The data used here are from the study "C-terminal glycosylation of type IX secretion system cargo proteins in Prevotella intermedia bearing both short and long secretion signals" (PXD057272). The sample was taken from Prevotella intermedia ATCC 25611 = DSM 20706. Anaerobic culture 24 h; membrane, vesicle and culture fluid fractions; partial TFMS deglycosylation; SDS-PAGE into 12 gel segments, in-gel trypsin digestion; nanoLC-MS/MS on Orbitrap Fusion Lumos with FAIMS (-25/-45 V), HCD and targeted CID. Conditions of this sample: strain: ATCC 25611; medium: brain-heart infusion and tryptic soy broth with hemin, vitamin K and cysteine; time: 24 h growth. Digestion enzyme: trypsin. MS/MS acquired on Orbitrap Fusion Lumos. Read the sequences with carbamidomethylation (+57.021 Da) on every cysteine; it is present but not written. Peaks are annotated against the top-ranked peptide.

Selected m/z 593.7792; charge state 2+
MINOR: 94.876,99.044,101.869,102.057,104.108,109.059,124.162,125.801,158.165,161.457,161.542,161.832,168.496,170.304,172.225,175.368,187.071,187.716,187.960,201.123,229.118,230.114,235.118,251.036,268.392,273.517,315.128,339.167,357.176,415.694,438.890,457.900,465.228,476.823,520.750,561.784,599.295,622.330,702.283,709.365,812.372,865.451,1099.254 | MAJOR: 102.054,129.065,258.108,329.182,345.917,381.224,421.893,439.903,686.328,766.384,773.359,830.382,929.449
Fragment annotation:
381.224 y3 +PHK
599.295 y5 +AM(+15.99)
686.328 y6 +S
773.359 y7 +S
830.382 y8 +G
415.694 y8 2+
929.449 y9 +V
465.228 y9 2+
129.065 b2 +AG
258.108 b3 +E
357.176 b4 +V
622.330 y6-CH4SO
709.365 y7-CH4SO
766.384 y8-CH4SO
812.372 y8-H2O
865.451 y9-CH4SO
339.167 b4-H2O
230.114 a3
329.182 a4
187.071 internal-GE
201.123 internal-EV-CO
229.118 internal-EV
235.118 internal-PH
102.054 imm(E)
Call: AGEVGSSAM(+15.99)PHK
Probability correct: 99%
Modified residues: oxidation on M9
Theoretical neutral mass: 1185.5448 Da
Matched intensity: 62%
Backbone bonds with an ion: 7 of 11
Observed mass: 1185.544 Da
Order not fixed by the main ion series: A1-G2, A8-M9, P10-K12